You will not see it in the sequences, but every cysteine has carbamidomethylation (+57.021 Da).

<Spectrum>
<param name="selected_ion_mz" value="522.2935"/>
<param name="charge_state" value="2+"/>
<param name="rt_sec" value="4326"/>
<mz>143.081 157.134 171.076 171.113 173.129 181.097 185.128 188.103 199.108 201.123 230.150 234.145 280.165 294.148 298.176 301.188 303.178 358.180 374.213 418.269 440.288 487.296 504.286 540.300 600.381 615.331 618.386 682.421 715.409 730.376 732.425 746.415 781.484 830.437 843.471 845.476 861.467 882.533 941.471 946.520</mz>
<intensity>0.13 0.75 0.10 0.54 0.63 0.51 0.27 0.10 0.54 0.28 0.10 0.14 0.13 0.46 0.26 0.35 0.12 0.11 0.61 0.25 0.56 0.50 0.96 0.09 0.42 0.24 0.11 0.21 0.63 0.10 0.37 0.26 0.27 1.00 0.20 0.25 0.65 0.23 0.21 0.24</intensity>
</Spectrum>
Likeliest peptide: PTVLEPIM(ox)K, 99%
Modifications: oxidation on M8 | Elemental formula: C47H82N10O14S | Theoretical neutral mass: 1042.5733 Da | Share of listed intensity explained: 42% | Species: Bdellovibrio bacteriovorus | Precursor neutral mass: 1042.572 Da | Order taken from the database: L4-E5, P6-I7, M8-K9
Identified fragments: 171.113 (a2); 181.097 (b2-H2O); 199.108 (b2); 230.150 (y2-CH4SO); 280.165 (b3-H2O); 294.148 (y2); 298.176 (b3); 358.180 (int. PIM(ox)); 440.288 (y4-CH4SO); 504.286 (y4); 540.300 (b5); 732.425 (b7-H2O); 746.415 (y6); 781.484 (y7-CH4SO); 845.476 (y7); 882.533 (y8-CH4SO); 946.520 (y8)

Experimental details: Conditions of this sample: organism: Bdellovibrio bacteriovorus; material: cells; extract: whole cell extract; method: Q Exactive, HCD, 120 min gradient. The peptides result from digestion with trypsin. Fragmentation by HCD.